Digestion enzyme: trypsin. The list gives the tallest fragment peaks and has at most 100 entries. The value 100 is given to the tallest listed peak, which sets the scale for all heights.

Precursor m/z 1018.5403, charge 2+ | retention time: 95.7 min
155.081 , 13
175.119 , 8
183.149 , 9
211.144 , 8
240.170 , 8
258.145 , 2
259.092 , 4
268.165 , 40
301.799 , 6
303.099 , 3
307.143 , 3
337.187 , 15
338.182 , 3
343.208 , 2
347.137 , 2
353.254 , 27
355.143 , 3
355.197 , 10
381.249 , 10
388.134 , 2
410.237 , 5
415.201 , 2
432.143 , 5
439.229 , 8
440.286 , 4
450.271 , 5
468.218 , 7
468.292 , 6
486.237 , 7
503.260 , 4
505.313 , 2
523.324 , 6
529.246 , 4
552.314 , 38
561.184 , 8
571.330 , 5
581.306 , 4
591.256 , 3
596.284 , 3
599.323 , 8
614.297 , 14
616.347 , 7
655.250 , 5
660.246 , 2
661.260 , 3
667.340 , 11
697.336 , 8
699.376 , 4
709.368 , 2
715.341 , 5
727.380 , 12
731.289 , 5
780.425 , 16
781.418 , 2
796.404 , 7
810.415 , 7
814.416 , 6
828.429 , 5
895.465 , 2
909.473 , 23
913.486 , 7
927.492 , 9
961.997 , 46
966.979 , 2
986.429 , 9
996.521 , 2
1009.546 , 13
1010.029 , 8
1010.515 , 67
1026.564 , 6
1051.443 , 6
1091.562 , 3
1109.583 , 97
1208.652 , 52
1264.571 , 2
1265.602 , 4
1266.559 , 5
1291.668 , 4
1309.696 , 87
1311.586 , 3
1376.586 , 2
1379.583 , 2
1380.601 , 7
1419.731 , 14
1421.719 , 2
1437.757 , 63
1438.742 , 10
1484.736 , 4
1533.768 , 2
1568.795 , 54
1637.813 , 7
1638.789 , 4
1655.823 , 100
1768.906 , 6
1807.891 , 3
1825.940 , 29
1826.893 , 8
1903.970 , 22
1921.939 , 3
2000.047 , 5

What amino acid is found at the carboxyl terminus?
Arginine, symbol R.

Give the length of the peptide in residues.
Length: 18 residues.

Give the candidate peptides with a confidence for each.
{"LPGLSMQTVVTELDLTYR": "99%"}

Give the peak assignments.
155.081 [internal PG]; 175.119 [y1]; 183.149 [a2]; 211.144 [b2]; 240.170 [a3]; 258.145 [internal GLS]; 268.165 [b3]; 338.182 [y2]; 347.137 [internal SMQ]; 353.254 [a4]; 355.197 [internal PGLS]; 381.249 [b4]; 439.229 [y3]; 450.271 [b5-18]; 486.237 [internal PGLSM]; 552.314 [y4]; 571.330 [a6]; 581.306 [b6-18]; 599.323 [b6]; 614.297 [internal PGLSMQ]; 667.340 [y5]; 709.368 [b7-18]; 727.380 [b7]; 780.425 [y6]; 810.415 [b8-18]; 828.429 [b8]; 909.473 [y7]; 927.492 [b9]; 961.997 [y17^2]; 1010.029 [parent-17^2]; 1010.515 [y8]; 1026.564 [b10]; 1109.583 [y9]; 1208.652 [y10]; 1309.696 [y11]; 1437.757 [y12]; 1568.795 [y13]; 1637.813 [y14-18]; 1638.789 [y14-17]; 1655.823 [y14]; 1768.906 [y15]; 1825.940 [y16]

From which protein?
Glucose-6-phosphate 1-dehydrogenase (SMACR_04606, A0A8S8ZYY3), residues 390 to 407.

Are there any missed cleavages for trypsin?
Count: 0.